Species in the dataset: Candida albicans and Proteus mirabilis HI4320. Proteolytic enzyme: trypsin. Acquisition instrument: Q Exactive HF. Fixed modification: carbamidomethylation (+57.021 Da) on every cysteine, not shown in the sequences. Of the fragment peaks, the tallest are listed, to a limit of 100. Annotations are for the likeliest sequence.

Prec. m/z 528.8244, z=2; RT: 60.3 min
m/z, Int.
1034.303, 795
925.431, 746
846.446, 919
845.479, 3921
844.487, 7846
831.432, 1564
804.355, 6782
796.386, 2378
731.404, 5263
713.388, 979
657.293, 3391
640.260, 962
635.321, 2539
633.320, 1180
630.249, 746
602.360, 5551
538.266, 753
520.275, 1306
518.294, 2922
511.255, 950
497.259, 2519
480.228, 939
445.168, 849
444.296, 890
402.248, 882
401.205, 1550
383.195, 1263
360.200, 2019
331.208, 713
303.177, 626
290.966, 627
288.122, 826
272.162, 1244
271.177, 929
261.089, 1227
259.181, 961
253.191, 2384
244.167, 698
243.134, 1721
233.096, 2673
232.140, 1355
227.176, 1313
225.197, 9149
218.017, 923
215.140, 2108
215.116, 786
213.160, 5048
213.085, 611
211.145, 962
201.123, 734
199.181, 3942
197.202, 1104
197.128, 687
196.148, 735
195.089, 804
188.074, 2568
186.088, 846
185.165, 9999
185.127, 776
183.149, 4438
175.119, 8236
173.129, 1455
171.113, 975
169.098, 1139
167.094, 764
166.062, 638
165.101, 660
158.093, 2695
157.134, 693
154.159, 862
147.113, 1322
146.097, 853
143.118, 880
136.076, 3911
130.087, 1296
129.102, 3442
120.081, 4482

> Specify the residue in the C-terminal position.
R, that is, arginine.

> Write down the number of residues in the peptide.
10 residues in total.

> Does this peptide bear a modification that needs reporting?
Modifications to report: none.

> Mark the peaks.
mz,ion
175.119,y1 +R
232.140,y2 +G
331.208,y3 +V
444.296,y4 +I
602.360,y6 +SA
731.404,y7 +E
844.487,y8 +I
213.160,b2 +VI
158.093,y1-NH3
215.116,y2-NH3
713.388,y7-H2O
185.165,a2
272.162,internal SAI
401.205,internal IESA

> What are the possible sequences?
VIIESAIVGR (prob. 0.99)